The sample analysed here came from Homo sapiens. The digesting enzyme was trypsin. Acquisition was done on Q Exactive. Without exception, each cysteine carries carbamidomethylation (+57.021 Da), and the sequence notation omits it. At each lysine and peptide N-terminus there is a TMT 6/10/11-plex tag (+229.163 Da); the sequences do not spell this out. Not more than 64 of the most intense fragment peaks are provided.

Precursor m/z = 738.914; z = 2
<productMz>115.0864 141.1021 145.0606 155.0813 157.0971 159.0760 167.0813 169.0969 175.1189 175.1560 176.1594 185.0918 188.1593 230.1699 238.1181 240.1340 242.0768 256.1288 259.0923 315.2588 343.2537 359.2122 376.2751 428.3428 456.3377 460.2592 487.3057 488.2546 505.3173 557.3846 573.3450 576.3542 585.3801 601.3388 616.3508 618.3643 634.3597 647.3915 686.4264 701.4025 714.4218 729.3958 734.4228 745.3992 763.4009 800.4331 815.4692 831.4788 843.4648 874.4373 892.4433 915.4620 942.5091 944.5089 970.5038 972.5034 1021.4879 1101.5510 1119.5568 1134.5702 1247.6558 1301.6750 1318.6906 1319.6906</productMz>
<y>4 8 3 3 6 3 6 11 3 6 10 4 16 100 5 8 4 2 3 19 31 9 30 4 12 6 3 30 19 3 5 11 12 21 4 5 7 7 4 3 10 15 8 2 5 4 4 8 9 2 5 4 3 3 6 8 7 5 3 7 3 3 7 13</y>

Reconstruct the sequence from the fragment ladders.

Taking the precursor at m/z 738.914 with its charge of 2+, we get a neutral mass of 1475.813 Da.

Reading the y ions from the C-terminus, with water plus a proton (19.018) as the start:
y1 376.2751: +357.2573 = K(+229.16)
y2 505.3173: +129.0422 = E
y3 634.3597: +129.0424 = E
y4 763.4009: +129.0412 = E
y5 892.4433: +129.0424 = E
y6 1021.4879: +129.0446 = E
y7 1134.5702: +113.0823 = L/I
Gap between the last y ion and the whole peptide (MH+): 342.25 = L/I with the terminal +229.16

For the b series, read from the N-terminus and start from a proton (1.007):
b1 343.2537: +342.2464 = L/I with the terminal +229.16
b2 456.3377: +113.0840 = L/I
b3 585.3801: +129.0424 = E
b4 714.4218: +129.0417 = E
b5 843.4648: +129.0430 = E
b6 972.5034: +129.0386 = E
b7 1101.5510: +129.0476 = E
What remains between the final b ion and the whole peptide (MH+, less water)? 357.26 = K(+229.16)

The match is the peptide LIEEEEEK. Its calculated mass is 1475.812 Da. The ladders do not distinguish L from I.

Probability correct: 85%
Next best: LLEEEEEK, probability 10%
Fragment matches for the first candidate: [(230.17, "cleaved tag"), (315.26, "a1"), (343.25, "b1"), (376.28, "y1"), (428.34, "a2"), (456.34, "b2"), (487.31, "y2-18"), (505.32, "y2"), (557.38, "a3"), (585.38, "b3"), (616.35, "y3-18"), (634.36, "y3"), (686.43, "a4"), (714.42, "b4"), (763.40, "y4"), (815.47, "a5"), (843.46, "b5"), (874.44, "y5-18"), (892.44, "y5"), (944.51, "a6"), (972.50, "b6"), (1021.49, "y6"), (1101.55, "b7"), (1134.57, "y7")]